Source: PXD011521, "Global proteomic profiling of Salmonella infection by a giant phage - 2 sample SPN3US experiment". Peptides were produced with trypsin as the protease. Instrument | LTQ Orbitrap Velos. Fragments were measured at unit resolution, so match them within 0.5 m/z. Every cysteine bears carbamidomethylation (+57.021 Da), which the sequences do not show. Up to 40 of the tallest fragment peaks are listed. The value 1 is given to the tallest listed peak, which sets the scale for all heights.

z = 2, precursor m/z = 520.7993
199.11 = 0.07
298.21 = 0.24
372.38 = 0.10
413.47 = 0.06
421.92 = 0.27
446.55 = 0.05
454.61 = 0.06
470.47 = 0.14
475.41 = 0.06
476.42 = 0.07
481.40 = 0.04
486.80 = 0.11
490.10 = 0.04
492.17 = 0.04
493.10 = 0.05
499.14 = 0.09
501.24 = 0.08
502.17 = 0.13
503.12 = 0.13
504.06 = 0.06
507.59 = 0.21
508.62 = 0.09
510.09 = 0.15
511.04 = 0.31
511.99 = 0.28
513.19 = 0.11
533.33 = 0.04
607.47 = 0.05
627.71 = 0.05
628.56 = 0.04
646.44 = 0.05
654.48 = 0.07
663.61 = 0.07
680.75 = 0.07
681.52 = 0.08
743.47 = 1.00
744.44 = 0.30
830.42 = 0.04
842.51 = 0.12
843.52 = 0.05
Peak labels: {"y(4)": 476.42, "y(5) +G": 533.33, "y(7) +PL": 743.47, "y(7)^2": 372.38, "y(8) +V": 842.51, "y(8)^2": 421.92, "y(9)^2 +P": 470.47, "b(2) +TP": 199.11, "b(3) +V": 298.21, "y(7) 13C": 744.44, "y(8) 13C": 843.52}
Best match: TPVPLGVTEK
Confidence: 99%
PTMs: none; Error: -7.0 ppm; Share of listed intensity explained: 47%; Cleavages seen: 5 of 9; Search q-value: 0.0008; Precursor neutral mass: 1039.584 Da